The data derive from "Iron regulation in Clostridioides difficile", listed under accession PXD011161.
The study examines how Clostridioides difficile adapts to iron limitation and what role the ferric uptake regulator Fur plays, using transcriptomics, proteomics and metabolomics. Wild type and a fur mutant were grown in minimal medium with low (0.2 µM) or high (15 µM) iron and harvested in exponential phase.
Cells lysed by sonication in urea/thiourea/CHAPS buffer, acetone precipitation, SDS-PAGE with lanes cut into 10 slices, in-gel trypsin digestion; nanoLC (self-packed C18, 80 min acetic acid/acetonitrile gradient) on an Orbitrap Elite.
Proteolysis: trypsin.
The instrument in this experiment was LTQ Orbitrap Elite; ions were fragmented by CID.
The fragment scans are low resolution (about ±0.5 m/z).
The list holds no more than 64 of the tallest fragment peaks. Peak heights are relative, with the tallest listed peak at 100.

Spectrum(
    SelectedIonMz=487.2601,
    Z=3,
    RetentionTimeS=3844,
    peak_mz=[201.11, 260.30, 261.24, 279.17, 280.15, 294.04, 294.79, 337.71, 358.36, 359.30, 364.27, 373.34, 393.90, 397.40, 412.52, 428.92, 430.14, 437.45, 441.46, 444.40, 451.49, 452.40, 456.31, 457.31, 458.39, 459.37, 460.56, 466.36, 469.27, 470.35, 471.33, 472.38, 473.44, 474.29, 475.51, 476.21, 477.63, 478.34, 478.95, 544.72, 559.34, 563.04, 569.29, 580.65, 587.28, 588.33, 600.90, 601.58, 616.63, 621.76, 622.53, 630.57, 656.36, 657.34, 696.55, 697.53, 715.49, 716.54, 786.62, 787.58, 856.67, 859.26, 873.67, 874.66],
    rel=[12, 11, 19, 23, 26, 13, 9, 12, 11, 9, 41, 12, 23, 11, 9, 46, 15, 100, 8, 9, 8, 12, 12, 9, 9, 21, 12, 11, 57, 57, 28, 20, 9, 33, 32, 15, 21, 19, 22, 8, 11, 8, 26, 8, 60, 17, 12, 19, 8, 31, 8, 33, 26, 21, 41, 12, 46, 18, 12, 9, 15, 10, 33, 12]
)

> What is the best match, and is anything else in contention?
AEGDTISANLDLLK (high)

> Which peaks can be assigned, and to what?
b(2) = 201.11, y(2) = 260.30, b(7)++ = 337.71, b(8)-H2O++ = 364.27, y(7)++ = 393.90, y(8)++ = 437.45, b(5)-H2O = 456.31, b(5) = 474.29, b(6)-H2O = 569.29, b(6) = 587.28, b(6) isotope = 588.33, b(12)++ = 600.90, y(5) = 601.58, y(12)++ = 630.57, y(6) = 715.49, y(6) isotope = 716.54, y(7) = 786.62, y(8) = 873.67, y(8) isotope = 874.66

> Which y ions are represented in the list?
y2, y5, y6, y7, y8 and y12.

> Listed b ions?
b2, b5, b6, b7 and b12.

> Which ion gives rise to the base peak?
At m/z 437.45: y(8)++, corresponding to the last 8 residues (SANLDLLK), charge 2+.

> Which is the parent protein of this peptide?
Dinitrogenase iron-molybdenum cofactor (SAMEA1710456_02924, A0AAX3H8J2), residues 89 to 102; the same sequence is also encoded elsewhere (other genes: 1).